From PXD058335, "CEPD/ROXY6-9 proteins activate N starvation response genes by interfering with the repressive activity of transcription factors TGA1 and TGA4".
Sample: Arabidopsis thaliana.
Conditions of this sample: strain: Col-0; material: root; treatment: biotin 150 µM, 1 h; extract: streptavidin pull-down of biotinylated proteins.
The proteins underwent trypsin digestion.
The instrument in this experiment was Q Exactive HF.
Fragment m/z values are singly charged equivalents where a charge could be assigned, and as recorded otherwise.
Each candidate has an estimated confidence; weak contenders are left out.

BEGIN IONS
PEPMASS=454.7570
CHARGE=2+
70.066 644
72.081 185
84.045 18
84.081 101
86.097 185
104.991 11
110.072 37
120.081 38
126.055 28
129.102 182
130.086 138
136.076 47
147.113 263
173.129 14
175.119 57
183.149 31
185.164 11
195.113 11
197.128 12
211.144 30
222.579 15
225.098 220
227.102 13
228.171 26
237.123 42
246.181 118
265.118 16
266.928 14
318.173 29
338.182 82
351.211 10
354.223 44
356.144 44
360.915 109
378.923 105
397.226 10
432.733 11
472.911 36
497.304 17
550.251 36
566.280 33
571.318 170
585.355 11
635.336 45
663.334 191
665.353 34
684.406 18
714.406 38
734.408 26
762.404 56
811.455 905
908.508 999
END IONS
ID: PPEEPIVK
ID confidence: firm
Modified residues: none
Monoisotopic mass: 907.5015 Da
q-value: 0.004
Neutral mass: 907.499 Da
Termini: one end was not made by the enzyme
Identified fragments: 70.066 = Imm-P; 72.081 = Imm-V; 84.045 = Imm-E-H2O; 84.081 = Imm-K-NH3; 86.097 = Imm-L/I; 129.102 = y1-H2O; 130.086 = y1-NH3; 147.113 = y1; 183.149 = internal PI-CO; 195.113 = b2; 211.144 = internal PI; 227.102 = internal PE; 228.171 = y2-H2O; 246.181 = y2; 356.144 = internal PEE; 397.226 = y7-H2O++; 550.251 = b5; 566.280 = internal PEEPI; 585.355 = y5; 635.336 = a6; 663.334 = b6; 665.353 = internal PEEPIV; 714.406 = y6; 734.408 = a7; 762.404 = b7; 811.455 = y7; 908.508 = precursor